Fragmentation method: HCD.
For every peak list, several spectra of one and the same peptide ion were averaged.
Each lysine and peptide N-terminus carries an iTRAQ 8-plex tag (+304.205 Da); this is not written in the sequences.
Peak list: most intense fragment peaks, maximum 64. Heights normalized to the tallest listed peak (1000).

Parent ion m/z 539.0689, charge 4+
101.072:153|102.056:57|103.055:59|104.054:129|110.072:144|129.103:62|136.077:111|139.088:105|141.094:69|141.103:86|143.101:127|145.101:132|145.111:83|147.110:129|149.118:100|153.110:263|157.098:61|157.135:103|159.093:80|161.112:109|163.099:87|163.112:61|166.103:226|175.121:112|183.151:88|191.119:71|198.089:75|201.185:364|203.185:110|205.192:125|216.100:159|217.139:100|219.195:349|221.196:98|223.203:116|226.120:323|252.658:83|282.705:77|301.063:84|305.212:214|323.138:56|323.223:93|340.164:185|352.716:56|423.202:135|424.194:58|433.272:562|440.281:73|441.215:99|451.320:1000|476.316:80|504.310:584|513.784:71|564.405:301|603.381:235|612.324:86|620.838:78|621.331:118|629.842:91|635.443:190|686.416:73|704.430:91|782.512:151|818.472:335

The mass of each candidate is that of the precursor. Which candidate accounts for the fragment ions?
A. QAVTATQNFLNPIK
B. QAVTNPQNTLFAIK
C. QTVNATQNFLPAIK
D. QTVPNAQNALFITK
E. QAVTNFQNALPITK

QAVTNPQNTLFAIK (B). How many b and y ions match? 7 for A, 10 for B, 6 for C, 2 for D and 6 for E.

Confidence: near certain, 99%
Peak annotations: 451.320: y1 | 504.310: b2 | 433.272: b1 | 818.472: b5 | 564.405: y2 | 603.381: b3 | 305.212: tag ion | 635.443: y3 | 340.164: NPQ internal | 101.072: immonium Q | 782.512: y4 | 441.215: TNPQ internal | 704.430: b4 | 476.316: a2 | 282.705: y2^2+ | 686.416: b4-18